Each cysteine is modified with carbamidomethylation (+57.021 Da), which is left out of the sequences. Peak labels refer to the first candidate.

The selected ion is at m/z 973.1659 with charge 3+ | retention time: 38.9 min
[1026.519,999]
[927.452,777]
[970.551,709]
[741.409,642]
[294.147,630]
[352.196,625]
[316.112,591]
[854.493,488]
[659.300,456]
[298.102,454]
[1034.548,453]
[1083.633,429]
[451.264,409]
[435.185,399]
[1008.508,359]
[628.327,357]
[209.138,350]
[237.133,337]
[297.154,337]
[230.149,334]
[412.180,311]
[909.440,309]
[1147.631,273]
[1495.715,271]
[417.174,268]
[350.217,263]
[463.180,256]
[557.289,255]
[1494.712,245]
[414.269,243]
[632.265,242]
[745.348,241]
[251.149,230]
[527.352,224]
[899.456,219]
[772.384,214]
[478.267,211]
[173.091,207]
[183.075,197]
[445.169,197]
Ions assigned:
294.147 y2
478.267 y4
1034.548 y9
1147.631 y10
316.112 b3
463.180 b4
927.452 b8
1026.519 b9
1494.712 b14
230.149 y2-CH4SO
414.269 y4-CH4SO
527.352 y5-CH4SO
970.551 y9-CH4SO
1083.633 y10-CH4SO
183.075 b2-H2O
298.102 b3-H2O
445.169 b4-H2O
659.300 b6-H2O
772.384 b7-H2O
909.440 b8-H2O
1008.508 b9-H2O
173.091 a2
435.185 a4
899.456 a8
209.138 int HV-CO
237.133 int HV
251.149 int LH
297.154 int PAQ
350.217 int LHV
352.196 int TLH
412.180 int PAQD
451.264 int TLHV
632.265 int PAQDGY
1495.715 b14 M+1
Proposed sequence: EADFITLHVPAQDGYIIGEKELAIM[Oxidation]K
Probability: 90%
Share of listed intensity explained: 85%
Bond coverage: 9 of 25
Protein: D-isomer specific 2-hydroxyacid dehydrogenase, NAD-binding (Fjoh_2461, A5FH27)
Species: Flavobacterium johnsoniae
Precursor neutral mass: 2916.476 Da
Order taken from the database: E1-D3, I5-H8, P10-G14, Y15-I16, G18-L22, A23-I24, M25-K26

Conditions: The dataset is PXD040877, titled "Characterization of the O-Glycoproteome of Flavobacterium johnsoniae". Species: Flavobacterium johnsoniae UW101. Recorded for this sample: strain: UW101; material: soluble fraction; extract: SDS-PAGE gel bands, trypsin digest. enzyme=trypsin. The peptides were measured on Orbitrap Fusion Lumos.